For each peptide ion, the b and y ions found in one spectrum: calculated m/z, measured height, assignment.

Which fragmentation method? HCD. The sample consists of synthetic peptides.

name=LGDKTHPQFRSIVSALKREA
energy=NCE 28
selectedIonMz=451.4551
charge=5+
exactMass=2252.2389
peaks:
171.1128 | 9.7 b2; 252.1505 | 4.9 y4++; 286.1397 | 6.3 b3; 308.6925 | 13.3 y5++; 326.6743 | 4.9 b6++; 375.2007 | 11.4 b7++;
387.7271 | 6.0 y7++; 423.2229 | 6.3 b11+++; 437.2613 | 18.0 y8++; 460.9176 | 3.9 b12+++; 502.2913 | 18.7 y13+++; 503.2936 | 33.8 y4;
522.9511 | 6.0 b14+++; 534.6423 | 100.0 y14+++; 537.3193 | 5.8 y10++; 580.3286 | 25.8 y15+++; 614.0111 | 24.1 y16+++; 616.3777 | 15.9 y5;
652.3413 | 10.3 b6; 656.7094 | 10.4 y17+++; 687.4148 | 6.7 y6; 688.9041 | 7.6 y12++; 752.9333 | 6.7 y13++; 774.4468 | 10.9 y7;
801.4597 | 28.8 y14++

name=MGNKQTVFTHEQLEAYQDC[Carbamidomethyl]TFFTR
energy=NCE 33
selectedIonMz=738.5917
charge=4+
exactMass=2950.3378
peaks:
175.1190 | 21.7 y1; 276.1666 | 19.0 y2; 303.1122 | 6.0 b3; 416.1945 | 6.8 y6++; 423.2350 | 48.1 y3; 431.2071 | 8.2 b4;
559.2657 | 11.4 b5; 570.3035 | 74.5 y4; 637.3033 | 23.5 b11++; 660.3134 | 9.2 b6; 671.3511 | 67.0 y5; 701.3326 | 48.2 b12++;
757.8746 | 41.7 b13++; 759.3818 | 15.3 b7; 822.3959 | 68.7 b14++; 831.3818 | 53.9 y6; 839.8801 | 7.0 y13++; 857.9145 | 89.3 b15++;
939.4462 | 14.8 b16++; 946.4088 | 100.0 y7; 1074.4673 | 26.0 y8; 1273.5994 | 6.8 b11

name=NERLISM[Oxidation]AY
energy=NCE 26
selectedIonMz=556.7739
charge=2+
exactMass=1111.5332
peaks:
182.0812 | 71.9 y1; 244.0928 | 4.0 b2; 253.1183 | 58.7 y2; 313.6847 | 1.6 b5++; 357.2007 | 2.5 b6++; 400.1939 | 5.7 b3;
430.7184 | 36.5 b7++; 435.2311 | 0.9 y7++; 466.2369 | 27.5 b8++; 487.1857 | 29.0 y4; 513.2780 | 10.9 b4; 600.2698 | 3.4 y5;
626.3621 | 100.0 b5; 713.3940 | 27.1 b6; 860.4294 | 88.3 b7; 869.4550 | 10.7 y7; 931.4666 | 88.5 b8; 998.4976 | 1.3 y8

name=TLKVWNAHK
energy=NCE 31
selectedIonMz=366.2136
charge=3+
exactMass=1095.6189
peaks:
147.1128 | 34.6 y1; 178.1080 | 1.3 y3++; 215.1390 | 16.0 b2; 284.1717 | 59.9 y2; 328.1692 | 1.9 y5++; 343.2340 | 2.3 b3;
355.2088 | 40.3 y3; 377.7034 | 10.2 y6++; 441.7509 | 40.0 y7++; 469.2518 | 46.9 y4; 498.2929 | 6.4 y8++; 655.3311 | 90.0 y5;
754.3995 | 100.0 y6; 882.4944 | 6.3 y7

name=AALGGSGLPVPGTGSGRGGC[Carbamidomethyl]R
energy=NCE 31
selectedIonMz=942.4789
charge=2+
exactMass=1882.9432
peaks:
175.1190 | 67.0 y1; 449.1925 | 49.4 y4; 514.2620 | 68.7 b7; 531.2489 | 53.1 y11++; 627.3461 | 61.5 b8; 629.3094 | 97.8 y13++;
685.8515 | 22.1 y14++; 714.3622 | 44.0 y15++; 786.3890 | 28.0 y17++; 814.8997 | 43.7 y18++; 823.4672 | 38.4 b10; 871.4418 | 53.8 y19++;
1061.4905 | 100.0 y11; 1257.6117 | 99.4 y13; 1435.7653 | 24.8 b17; 1709.8387 | 32.2 b20

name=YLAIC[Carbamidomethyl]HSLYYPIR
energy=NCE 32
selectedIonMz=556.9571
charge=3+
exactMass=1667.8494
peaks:
175.1190 | 16.2 y1; 193.1315 | 2.9 y3++; 277.1547 | 37.7 b2; 288.2030 | 2.2 y2; 348.1918 | 6.1 b3; 385.2558 | 40.3 y3;
524.7823 | 36.1 y8++; 548.3191 | 31.8 y4; 604.7977 | 61.1 y9++; 661.3397 | 18.9 y10++; 696.8583 | 100.0 y11++; 711.3824 | 42.4 y5;
753.4003 | 27.7 y12++; 758.3654 | 1.1 b6; 824.4665 | 32.3 y6; 845.3975 | 9.9 b7; 911.4985 | 79.2 y7; 958.4815 | 3.2 b8;
1048.5575 | 39.2 y8; 1121.5448 | 2.2 b9; 1208.5881 | 20.9 y9; 1321.6721 | 1.1 y10

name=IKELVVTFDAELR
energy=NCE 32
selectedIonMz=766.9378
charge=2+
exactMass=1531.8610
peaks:
175.1190 | 11.0 y1; 242.1863 | 19.8 b2; 288.2030 | 19.2 y2; 371.2289 | 32.9 b3; 417.2456 | 1.8 y3; 484.3130 | 8.7 b4;
488.2827 | 26.0 y4; 583.3813 | 10.8 b5; 603.3097 | 9.2 y5; 682.4498 | 6.3 b6; 710.3958 | 18.9 y12++; 750.3781 | 21.3 y6;
783.4974 | 2.1 b7; 851.4258 | 57.5 y7; 950.4942 | 100.0 y8; 1049.5626 | 58.6 y9; 1162.6466 | 41.7 y10; 1291.6892 | 65.3 y11;
1419.7842 | 1.6 y12

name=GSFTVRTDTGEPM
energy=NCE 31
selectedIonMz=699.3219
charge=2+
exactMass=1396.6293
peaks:
145.0608 | 0.2 b2; 150.0583 | 3.2 y1; 247.1111 | 100.0 y2; 292.1292 | 0.7 b3; 376.1537 | 0.3 y3; 393.1768 | 1.1 b4;
534.2228 | 0.2 y5; 576.2700 | 0.4 b11++; 624.7964 | 0.6 b12++; 648.3464 | 1.7 b6; 749.3940 | 0.7 b7; 864.4210 | 4.3 b8;
906.3986 | 2.0 y8; 965.4687 | 2.3 b9; 1005.4670 | 1.7 y9; 1022.4902 | 3.9 b10; 1106.5146 | 2.6 y10; 1151.5327 | 59.6 b11;
1248.5854 | 0.3 b12; 1253.5830 | 0.2 y11